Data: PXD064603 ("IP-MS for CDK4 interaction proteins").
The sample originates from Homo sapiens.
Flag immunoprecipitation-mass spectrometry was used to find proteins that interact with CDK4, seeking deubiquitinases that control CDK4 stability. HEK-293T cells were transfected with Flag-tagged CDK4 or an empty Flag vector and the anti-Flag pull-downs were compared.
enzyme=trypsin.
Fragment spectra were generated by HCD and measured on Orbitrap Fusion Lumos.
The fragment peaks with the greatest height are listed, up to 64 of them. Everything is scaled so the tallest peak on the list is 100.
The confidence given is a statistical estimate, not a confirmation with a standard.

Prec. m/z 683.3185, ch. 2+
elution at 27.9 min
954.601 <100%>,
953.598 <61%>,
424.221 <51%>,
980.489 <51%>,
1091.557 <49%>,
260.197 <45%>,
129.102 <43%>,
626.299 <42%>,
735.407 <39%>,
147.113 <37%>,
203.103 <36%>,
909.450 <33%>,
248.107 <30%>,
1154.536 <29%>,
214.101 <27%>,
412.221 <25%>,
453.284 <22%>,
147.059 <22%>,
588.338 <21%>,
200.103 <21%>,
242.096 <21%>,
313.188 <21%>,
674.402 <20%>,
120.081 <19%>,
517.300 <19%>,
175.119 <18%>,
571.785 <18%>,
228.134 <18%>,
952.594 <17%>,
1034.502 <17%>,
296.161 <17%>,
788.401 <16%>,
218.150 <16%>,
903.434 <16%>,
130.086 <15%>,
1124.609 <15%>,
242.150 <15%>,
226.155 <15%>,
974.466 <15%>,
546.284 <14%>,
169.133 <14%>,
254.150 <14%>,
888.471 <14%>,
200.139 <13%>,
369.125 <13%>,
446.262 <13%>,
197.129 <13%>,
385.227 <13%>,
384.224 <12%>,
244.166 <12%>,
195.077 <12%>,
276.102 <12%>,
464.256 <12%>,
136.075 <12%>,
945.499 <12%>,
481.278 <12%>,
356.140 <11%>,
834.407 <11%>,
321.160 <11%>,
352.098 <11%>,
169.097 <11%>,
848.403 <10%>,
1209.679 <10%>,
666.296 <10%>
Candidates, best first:
  NPC(cam)AM(cam)FAAGEIK [75%]
  something else [25%]
Observed mass: 1364.622 Da
Peak labels: y1 147.113, y2 260.197, y4 446.262, y5 517.300, y6 588.338, y7 735.407, y10 1154.536, y11^2 626.299, y1-H2O 129.102, y1-NH3 130.086, b2-NH3 195.077, int. AAG 200.103, immonium F 120.081